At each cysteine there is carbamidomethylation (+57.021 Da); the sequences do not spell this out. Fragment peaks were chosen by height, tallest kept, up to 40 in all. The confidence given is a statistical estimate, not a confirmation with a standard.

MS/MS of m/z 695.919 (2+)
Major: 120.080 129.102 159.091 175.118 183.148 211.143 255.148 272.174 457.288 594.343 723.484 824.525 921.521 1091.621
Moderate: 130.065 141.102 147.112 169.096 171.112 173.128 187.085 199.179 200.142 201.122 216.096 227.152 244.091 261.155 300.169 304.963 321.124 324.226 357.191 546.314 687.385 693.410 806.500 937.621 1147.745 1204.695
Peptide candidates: {"NEPLLTPIPLKR": "90%"}
Mods: none | Molecular formula: C64H111N17O17 | Intensity explained: 18% | Backbone bonds with an ion: 5 of 11 | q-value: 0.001 | Taxon: Mus musculus | Stretches of unproven order: N1-E2, P3-L4, P7-K11
Matched peaks:
m/z 175.118: y1
m/z 216.096: a2
m/z 244.091: b2
m/z 723.484: y6
m/z 824.525: y7
m/z 937.621: y8
m/z 1147.745: y10

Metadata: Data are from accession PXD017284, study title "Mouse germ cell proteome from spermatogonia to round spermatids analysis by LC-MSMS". Derived from Mus musculus. Experimental condition: material: male germ cells; fraction: fraction 5. Digest: trypsin. Mass spectrometer: Q Exactive HF. Fragmentation method: HCD.